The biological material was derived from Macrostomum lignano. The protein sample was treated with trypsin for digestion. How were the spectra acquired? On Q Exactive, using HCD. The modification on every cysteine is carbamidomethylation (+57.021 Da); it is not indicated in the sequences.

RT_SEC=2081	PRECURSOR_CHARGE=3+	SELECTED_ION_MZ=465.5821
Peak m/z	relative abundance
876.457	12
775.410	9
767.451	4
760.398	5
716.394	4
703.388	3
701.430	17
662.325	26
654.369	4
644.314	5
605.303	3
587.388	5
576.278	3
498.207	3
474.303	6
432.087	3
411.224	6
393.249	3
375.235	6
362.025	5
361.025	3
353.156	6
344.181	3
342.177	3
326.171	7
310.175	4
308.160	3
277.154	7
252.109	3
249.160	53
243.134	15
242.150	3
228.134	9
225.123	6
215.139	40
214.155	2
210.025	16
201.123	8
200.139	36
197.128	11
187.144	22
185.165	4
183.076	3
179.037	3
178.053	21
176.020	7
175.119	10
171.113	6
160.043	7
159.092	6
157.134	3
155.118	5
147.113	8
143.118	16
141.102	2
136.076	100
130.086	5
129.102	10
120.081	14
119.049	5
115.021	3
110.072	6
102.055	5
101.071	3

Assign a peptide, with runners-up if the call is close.
YIELTIGGHTYK
Est. probability: 99%

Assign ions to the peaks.
immonium Y = 136.076 | a2+ = 249.160 | y6+ = 662.325 | y8+ = 876.457 | y1-H2O+ = 129.102 | y7+ = 775.410 | IGG internal = 228.134 | y1+ = 147.113 | ELT-H2O internal = 326.171 | b2+ = 277.154 | immonium H = 110.072 | GGHT internal = 353.156 | y3+ = 411.224 | y6-H2O+ = 644.314 | immonium E = 102.055 | y1-NH3+ = 130.086 | y2+ = 310.175 | GGH internal = 252.109 | y5+ = 605.303 | ELT internal = 344.181

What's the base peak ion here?
The peak at m/z 136.076 is the ion immonium Y, which here means the immonium ion of tyrosine.